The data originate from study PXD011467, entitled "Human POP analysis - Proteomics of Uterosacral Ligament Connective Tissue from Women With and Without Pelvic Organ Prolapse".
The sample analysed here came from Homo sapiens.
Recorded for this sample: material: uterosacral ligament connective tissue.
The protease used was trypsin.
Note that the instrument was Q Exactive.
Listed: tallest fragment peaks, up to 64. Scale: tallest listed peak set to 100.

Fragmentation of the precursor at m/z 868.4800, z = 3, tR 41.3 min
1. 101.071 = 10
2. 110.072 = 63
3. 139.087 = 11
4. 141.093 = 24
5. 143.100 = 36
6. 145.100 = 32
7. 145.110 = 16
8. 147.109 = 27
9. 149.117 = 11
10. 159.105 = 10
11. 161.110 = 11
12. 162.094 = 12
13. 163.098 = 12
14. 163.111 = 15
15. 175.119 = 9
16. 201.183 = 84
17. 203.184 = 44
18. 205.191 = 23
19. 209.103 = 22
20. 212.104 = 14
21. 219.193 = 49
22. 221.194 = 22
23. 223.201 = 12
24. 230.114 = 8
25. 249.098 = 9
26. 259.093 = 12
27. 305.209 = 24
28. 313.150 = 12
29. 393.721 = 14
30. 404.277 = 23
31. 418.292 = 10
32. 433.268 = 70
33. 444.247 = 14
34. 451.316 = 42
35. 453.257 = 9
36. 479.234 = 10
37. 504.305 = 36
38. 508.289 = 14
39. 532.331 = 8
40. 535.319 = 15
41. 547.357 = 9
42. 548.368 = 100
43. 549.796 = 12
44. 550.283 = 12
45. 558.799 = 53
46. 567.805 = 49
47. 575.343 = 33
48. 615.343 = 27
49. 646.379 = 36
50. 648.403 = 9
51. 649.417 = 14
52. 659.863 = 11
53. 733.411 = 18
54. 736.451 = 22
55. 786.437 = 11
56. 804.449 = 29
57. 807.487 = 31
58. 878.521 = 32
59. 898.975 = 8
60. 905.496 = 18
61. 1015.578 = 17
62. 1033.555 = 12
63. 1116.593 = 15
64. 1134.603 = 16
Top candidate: [+304.2054]-QAAASATQTIAAAQHAASTPK[+304.2054], 99%
PTMs: an iTRAQ 8-plex tag on the N-terminus and an iTRAQ 8-plex tag on K21 | Elemental formula: C97[13C]14H187N33[15N]2O36 | Error: -4.1 ppm | Matched intensity: 48% | Bond coverage: 16 of 20 | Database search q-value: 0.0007 | Protein: Talin-1 (TLN1, Q9Y490) | Protein positions: 923-943 | Protein's organism: Homo sapiens | Neutral mass: 2602.418 Da | Order not shown by the fragments: I10-Q14
Identified fragments:
y(1) +K[+304.2054]	451.316
y(2) +P	548.368
y(3) +T	649.417
y(4) +S	736.451
y(5) +A	807.487
y(6) +A	878.521
y(7) +H	1015.578
y(7)++	508.289
b(1) +[+304.2054]-Q	433.268
b(2) +A	504.305
b(3) +A	575.343
b(4) +A	646.379
b(5) +S	733.411
b(6) +A	804.449
b(7) +T	905.496
b(8) +Q	1033.555
b(9) +T	1134.603
b(16)++	898.975
b(6)-H2O	786.437
b(9)-H2O	1116.593
int(HA)	209.103
int(TQ-H2O)	212.104
int(TQ)	230.114
Imm-Q	101.071
Imm-H	110.072
intact tag	305.209